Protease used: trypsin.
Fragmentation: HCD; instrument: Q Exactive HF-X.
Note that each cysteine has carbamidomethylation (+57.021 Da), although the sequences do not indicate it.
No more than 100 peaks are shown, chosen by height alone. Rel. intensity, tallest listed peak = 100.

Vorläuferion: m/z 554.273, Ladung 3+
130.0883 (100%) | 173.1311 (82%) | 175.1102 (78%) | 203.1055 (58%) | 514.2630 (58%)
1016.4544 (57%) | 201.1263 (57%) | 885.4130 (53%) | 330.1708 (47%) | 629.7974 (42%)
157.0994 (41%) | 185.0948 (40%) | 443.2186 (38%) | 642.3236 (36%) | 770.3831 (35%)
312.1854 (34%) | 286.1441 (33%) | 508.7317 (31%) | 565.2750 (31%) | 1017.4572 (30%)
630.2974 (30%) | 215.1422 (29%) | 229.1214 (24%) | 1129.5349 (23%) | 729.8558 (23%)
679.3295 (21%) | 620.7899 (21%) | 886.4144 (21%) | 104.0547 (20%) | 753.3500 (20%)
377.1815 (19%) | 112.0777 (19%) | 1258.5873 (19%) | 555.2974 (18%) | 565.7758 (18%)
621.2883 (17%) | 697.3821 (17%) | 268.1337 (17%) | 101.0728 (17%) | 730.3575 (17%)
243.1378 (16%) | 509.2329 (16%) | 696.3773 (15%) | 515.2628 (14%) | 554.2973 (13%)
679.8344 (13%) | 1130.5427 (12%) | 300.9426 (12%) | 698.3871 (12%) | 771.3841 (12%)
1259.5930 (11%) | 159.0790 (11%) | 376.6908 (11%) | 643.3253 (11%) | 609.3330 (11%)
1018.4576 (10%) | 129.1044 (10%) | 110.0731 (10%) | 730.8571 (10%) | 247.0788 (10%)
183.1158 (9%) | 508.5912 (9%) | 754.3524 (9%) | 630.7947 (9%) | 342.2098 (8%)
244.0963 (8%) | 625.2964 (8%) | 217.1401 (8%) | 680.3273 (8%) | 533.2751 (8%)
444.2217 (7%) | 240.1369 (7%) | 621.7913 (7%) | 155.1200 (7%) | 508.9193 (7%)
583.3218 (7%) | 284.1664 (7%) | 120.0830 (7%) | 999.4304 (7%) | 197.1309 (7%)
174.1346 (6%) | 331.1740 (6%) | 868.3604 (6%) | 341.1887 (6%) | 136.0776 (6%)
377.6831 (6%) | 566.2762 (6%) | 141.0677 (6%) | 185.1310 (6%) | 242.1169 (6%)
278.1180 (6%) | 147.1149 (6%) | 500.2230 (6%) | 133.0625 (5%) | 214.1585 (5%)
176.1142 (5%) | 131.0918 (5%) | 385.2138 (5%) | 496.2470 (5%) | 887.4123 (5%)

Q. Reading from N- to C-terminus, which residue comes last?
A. Arginine (R)

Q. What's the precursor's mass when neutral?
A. (m/z − 1.00728) × 3 = 1659.797 Da.

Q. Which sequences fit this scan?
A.
#1 TTTVEIMDQQAMHR (0.99)

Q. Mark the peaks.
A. 173.1311 int TV-CO | 175.1102 a2 | 203.1055 b2 | 514.2630 y4 | 1016.4544 y8 | 201.1263 int TV | 885.4130 y7 | 330.1708 int TVE | 629.7974 y10²⁺ | 185.0948 b2-H2O | 642.3236 y5 | 770.3831 y6 | 312.1854 y2 | 286.1441 b3-H2O | 508.7317 y8²⁺ | 565.2750 y9²⁺ | 1017.4572 y8 isotope | 630.2974 y10²⁺ isotope | 215.1422 int EI-CO | 229.1214 int VE | 1129.5349 y9 | 729.8558 y12²⁺ | 679.3295 y11²⁺ | 620.7899 y10-H2O²⁺ | 886.4144 y7 isotope | 104.0547 immonium M | 753.3500 y6-NH3 | 377.1815 y6-NH3²⁺ | 1258.5873 y10 | 565.7758 y9²⁺ isotope | 621.2883 y10-H2O²⁺ isotope | 101.0728 immonium Q | 730.3575 y12²⁺ isotope | 243.1378 int EI | 509.2329 y8²⁺ isotope | 515.2628 y4 isotope | 679.8344 y11²⁺ isotope | 1130.5427 y9 isotope | 771.3841 y6 isotope | 1259.5930 y10 isotope | 643.3253 y5 isotope | 1018.4576 y8 2nd isotope | 110.0731 immonium H | 730.8571 y12²⁺ 2nd isotope | 247.0788 int MD | 183.1158 int TV-H2O | 754.3524 y6-NH3 isotope | 630.7947 y10²⁺ 2nd isotope | 342.2098 int VEI | 244.0963 int DQ | 625.2964 y5-NH3 | 621.7913 y10-H2O²⁺ 2nd isotope | 999.4304 y8-NH3 | 174.1346 int TV-CO isotope | 331.1740 int TVE isotope | 377.6831 y6-NH3²⁺ isotope | 566.2762 y9²⁺ 2nd isotope | 500.2230 y8-NH3²⁺ | 176.1142 a2 isotope | 385.2138 b4-H2O | 887.4123 y7 2nd isotope

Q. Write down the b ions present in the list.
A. b2.

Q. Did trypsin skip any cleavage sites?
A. Zero.

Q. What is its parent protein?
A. Bifunctional protein PyrR (pyrR, A0A1D2KVV7, Brochothrix thermosphacta), residues 2 to 15.